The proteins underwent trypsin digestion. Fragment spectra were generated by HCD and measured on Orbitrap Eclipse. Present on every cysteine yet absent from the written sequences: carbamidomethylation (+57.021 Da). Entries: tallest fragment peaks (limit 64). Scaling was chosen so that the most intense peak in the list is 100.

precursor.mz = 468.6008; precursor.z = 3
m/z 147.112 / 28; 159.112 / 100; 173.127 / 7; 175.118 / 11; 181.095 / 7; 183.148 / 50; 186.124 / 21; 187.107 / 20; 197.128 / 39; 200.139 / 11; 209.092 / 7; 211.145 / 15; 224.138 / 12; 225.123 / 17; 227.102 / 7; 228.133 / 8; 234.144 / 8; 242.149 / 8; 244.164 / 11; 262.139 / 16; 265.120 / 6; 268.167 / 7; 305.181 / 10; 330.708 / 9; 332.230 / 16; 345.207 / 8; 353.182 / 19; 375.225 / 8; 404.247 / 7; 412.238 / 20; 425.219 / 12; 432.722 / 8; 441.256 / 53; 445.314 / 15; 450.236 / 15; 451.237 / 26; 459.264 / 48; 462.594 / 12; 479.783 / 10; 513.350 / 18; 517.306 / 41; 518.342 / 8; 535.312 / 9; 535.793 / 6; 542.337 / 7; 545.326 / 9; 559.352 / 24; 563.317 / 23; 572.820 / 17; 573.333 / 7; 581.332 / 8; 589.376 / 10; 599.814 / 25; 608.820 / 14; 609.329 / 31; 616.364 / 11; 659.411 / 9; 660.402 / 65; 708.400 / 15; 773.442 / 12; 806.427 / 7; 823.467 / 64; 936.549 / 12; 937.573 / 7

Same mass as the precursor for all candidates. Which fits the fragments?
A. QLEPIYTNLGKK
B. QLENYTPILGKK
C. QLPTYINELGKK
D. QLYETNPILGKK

QLEPIYTNLGKK, listed as A.

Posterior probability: 0.99
Assigned peaks:
y6	660.402
y7	823.467
y9(2+)	517.306
y1	147.112
y5	559.352
b5-H2O	563.317
y7(2+)	412.238
b3-H2O	353.182
y10-H2O(2+)	572.820
b2-NH3	225.123
y3	332.230
b4-H2O	450.236
y4	445.314
y8	936.549
b2-H2O	224.138
parent-H2O(3+)	462.594
y6(2+)	330.708
b5	581.332
y9(3+)	345.207
b2	242.149
y7-NH3	806.427
y5-NH3	542.337